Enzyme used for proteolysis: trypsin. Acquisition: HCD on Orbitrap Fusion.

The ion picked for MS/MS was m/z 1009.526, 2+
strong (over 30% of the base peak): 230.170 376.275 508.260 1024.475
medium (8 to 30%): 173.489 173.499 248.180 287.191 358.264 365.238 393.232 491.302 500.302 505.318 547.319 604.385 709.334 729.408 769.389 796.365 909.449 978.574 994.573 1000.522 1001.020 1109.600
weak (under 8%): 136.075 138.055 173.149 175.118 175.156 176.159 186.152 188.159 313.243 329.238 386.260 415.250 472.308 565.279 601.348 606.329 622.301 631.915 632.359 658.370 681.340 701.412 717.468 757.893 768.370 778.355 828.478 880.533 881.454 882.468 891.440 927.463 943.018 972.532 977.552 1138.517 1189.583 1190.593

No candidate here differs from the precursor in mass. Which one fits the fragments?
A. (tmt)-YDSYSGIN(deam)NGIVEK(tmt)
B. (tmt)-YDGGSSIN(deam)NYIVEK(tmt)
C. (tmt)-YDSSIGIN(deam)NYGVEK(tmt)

Final answer: B, (tmt)-YDGGSSIN(deam)NYIVEK(tmt). Series b and y, matched ions: 6 for A, 16 for B and 5 for C.

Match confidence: 0.99
Identified fragments:
- y1, 376.275
- y2, 505.318
- y3, 604.385
- y4, 717.468
- y5, 880.533
- y6, 994.573
- y7, 1109.600
- b1, 393.232
- b2, 508.260
- b3, 565.279
- b4, 622.301
- b5, 709.334
- b6, 796.365
- b7, 909.449
- b8, 1024.475
- b9, 1138.517
- y1-H2O, 358.264
- y6-NH3, 977.552
- b6-H2O, 778.355
- b7-H2O, 891.440
- a1, 365.238
- a5, 681.340
- a6, 768.370
- a7, 881.454
- prec-H2O++, 1000.522
- prec-NH3++, 1001.020
- imm. Y, 136.075
- cleaved tag, 230.170